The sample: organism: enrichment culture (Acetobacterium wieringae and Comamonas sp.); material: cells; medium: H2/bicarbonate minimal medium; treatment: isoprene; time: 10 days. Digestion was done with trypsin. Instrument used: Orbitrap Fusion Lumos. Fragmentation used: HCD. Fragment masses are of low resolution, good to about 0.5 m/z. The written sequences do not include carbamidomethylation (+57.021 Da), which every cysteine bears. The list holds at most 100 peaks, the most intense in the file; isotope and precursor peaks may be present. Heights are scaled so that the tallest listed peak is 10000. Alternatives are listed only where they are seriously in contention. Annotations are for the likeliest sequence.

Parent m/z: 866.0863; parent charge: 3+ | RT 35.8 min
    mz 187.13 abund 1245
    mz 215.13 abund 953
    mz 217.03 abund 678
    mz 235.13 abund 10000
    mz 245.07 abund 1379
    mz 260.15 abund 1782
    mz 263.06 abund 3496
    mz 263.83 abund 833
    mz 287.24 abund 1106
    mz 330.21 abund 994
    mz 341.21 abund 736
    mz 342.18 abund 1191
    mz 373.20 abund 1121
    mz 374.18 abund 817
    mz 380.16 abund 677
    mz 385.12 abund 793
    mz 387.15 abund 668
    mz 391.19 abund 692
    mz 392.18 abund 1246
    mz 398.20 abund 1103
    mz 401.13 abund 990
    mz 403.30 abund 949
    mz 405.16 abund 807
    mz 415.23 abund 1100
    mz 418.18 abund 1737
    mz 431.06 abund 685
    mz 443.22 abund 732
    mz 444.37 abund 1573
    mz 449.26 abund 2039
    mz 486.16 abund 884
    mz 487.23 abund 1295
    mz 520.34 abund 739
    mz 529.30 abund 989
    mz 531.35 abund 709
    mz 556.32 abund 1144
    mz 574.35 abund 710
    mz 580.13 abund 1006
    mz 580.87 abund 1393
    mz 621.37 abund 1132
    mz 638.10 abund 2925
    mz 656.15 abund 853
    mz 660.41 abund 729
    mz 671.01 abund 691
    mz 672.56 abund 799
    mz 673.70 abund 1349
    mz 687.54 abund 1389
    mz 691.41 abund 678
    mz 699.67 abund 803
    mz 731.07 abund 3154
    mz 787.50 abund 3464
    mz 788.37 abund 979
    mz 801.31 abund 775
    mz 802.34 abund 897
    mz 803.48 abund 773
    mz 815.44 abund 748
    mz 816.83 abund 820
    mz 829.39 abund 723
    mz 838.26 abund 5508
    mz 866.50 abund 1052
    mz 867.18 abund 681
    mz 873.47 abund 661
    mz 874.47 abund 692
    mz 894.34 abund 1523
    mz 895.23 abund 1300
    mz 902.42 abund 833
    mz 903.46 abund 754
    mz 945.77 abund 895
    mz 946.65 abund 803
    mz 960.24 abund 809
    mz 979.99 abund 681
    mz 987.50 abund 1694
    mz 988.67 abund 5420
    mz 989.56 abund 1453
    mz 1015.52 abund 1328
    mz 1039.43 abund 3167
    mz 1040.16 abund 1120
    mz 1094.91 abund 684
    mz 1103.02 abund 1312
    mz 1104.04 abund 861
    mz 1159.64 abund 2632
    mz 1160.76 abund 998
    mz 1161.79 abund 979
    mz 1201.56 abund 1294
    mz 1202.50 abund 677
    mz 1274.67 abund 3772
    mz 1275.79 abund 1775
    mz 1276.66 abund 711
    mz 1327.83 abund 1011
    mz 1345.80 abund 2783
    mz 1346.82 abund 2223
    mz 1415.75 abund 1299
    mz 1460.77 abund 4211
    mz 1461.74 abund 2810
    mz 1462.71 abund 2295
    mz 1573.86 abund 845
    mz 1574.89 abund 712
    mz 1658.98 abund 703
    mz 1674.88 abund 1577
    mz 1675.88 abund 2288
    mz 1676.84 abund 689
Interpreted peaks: a2 235.13, y16^2 838.26, y19^2 988.67, y14 1460.77, y12 1274.67, b2 263.06, y15^2 787.50, y20^2 1039.43, y14^2 731.07, y12^2 638.10, y14 M+1 1461.74, y13 1345.80, y11 1159.64, y13 M+1 1346.82, b4 or y13^3 449.26, y2 260.15, y12 M+1 1275.79, y9 987.50, y16 1674.88, y4 444.37, y17^2 or a9 894.34, y6 687.54, b2-H2O 245.07, y13^2 673.70, y22^2 1103.02, b3 392.18, y3^2 187.13, y5-NH3 556.32, b6 621.37, y3 373.20, y5^2 287.24, y11 M+1 1160.76, y15 1573.86, y18^2 960.24, y7 815.44, b5 520.34, b7-H2O 660.41, y15 M+1 1574.89
Plausible peptides: {"DFEGATGMITIDAN[Deamidated]GDATKNEAIIK": "strong"}
Molecular formula: C110H178N28O42S
Monoisotopic mass: 2595.2374 Da
Share of listed intensity explained: 59%
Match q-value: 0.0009
Observed mass: 2595.237 Da